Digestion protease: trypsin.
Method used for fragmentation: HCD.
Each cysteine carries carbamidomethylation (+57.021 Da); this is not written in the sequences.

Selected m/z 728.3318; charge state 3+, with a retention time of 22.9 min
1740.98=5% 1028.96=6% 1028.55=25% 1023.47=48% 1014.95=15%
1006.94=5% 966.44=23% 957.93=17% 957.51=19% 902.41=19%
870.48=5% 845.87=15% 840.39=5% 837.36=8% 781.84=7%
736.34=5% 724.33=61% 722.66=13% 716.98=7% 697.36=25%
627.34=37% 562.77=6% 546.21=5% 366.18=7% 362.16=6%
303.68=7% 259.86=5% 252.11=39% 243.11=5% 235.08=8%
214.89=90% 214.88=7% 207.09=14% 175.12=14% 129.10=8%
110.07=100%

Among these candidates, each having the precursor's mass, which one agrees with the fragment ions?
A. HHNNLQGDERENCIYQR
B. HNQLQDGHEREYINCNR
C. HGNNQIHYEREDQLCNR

(B)
Count the b and y ions that match: 3 for A, 10 for B and 2 for C.

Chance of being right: 0.99
Ion assignments: [(110.07, "immonium H"), (724.33, "y11^2"), (1023.47, "y16^2"), (252.11, "b2"), (966.44, "y15^2"), (902.41, "y14^2"), (957.93, "y15-NH3^2"), (845.87, "y13^2"), (1014.95, "y16-NH3^2"), (175.12, "y1"), (722.66, "p-NH3^3"), (837.36, "y13-NH3^2"), (235.08, "b2-NH3"), (781.84, "y12^2"), (362.16, "b3-H2O"), (562.77, "y8^2"), (736.34, "b6"), (243.11, "internal NQ"), (546.21, "y4-NH3")]